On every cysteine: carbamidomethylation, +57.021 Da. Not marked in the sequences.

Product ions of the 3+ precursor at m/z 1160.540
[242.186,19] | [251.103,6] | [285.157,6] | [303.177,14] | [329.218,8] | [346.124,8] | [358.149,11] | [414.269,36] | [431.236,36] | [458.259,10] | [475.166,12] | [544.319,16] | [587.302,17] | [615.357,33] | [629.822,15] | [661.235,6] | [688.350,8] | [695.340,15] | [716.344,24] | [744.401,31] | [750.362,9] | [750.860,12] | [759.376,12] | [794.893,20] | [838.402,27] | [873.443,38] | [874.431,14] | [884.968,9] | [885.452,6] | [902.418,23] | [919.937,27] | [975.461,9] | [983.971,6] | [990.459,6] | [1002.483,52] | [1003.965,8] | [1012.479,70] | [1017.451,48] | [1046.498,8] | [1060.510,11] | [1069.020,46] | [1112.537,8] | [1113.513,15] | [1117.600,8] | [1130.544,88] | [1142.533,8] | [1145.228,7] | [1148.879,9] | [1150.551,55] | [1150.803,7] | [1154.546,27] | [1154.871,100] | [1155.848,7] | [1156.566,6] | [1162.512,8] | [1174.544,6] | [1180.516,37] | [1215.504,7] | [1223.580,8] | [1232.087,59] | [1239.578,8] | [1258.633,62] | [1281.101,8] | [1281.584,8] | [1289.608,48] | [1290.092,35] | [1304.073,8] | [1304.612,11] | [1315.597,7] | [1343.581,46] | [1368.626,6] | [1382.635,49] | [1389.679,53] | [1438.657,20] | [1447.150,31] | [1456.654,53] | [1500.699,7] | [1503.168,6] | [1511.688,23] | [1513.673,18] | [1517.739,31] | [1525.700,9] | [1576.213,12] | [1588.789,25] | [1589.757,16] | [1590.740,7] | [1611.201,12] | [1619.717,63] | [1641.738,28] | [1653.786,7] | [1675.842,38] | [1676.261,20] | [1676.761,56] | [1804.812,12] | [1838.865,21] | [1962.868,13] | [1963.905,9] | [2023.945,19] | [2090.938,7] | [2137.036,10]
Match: KLSEEEWDYYLGQYSAQMKQEEEAIQQR
Chance of being right: 99%
Next best: -
Mods: none | Molecular formula: C152H227N39O53S | Monoisotopic mass: 3478.5987 Da | Share of listed intensity explained: 86% | Backbone bonds with an ion: 26 of 27 | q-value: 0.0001
Interpreted peaks: 242.186 = b2, 251.103 = int YS, 303.177 = y2, 329.218 = b3, 346.124 = int SEE, 431.236 = y3, 458.259 = b4, 475.166 = int SEEE, 544.319 = y4, 587.302 = b5, 615.357 = y5, 629.822 = y10 2+, 688.350 = a6, 695.340 = y11 2+, 716.344 = b6, 744.401 = y6, 750.362 = y12-H2O 2+, 750.860 = y12-NH3 2+, 759.376 = y12 2+, 794.893 = y13 2+, 838.402 = y14 2+, 873.443 = y7, 874.431 = a7, 902.418 = b7, 919.937 = y15 2+, 975.461 = y16-NH3 2+, 983.971 = y16 2+, 1002.483 = y8, 1003.965 = y17-NH3 2+, 1012.479 = y17 2+, 1017.451 = b8, 1060.510 = y18-NH3 2+, 1069.020 = y18 2+, 1112.537 = y9-H2O, 1113.513 = y9-NH3, 1130.544 = y9, 1150.551 = y19 2+, 1154.546 = p-H2O 3+, 1154.871 = p-NH3 3+, 1162.512 = b9-H2O, 1180.516 = b9, 1223.580 = y20-NH3 2+, 1232.087 = y20 2+, 1239.578 = b20 2+, 1258.633 = y10, 1281.101 = y21-NH3 2+, 1289.608 = y21 2+, 1304.073 = b21 2+, 1343.581 = b10, 1368.626 = b22 2+, 1382.635 = y22 2+, 1389.679 = y11, 1438.657 = b11-H2O, 1447.150 = y23 2+, 1456.654 = b11, 1500.699 = y12-NH3, 1503.168 = y24-NH3 2+, 1511.688 = y24 2+, 1513.673 = b12, 1517.739 = y12, 1576.213 = y25 2+, 1588.789 = y13, 1611.201 = y26-NH3 2+, 1619.717 = y26 2+, 1641.738 = b13, 1676.261 = y27 2+, 1676.761 = y27 2+ isotope, 1804.812 = b14, 1838.865 = y15, 1962.868 = b16, 2023.945 = y17, 2090.938 = b17, 2137.036 = y18

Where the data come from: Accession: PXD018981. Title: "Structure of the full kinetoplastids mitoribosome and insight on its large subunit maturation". The study's record names Leishmania tarentolae and Trypanosoma cruzi cruzi. Peptides were generated by digestion with trypsin. The mass spectrometer used for acquisition was Q Exactive.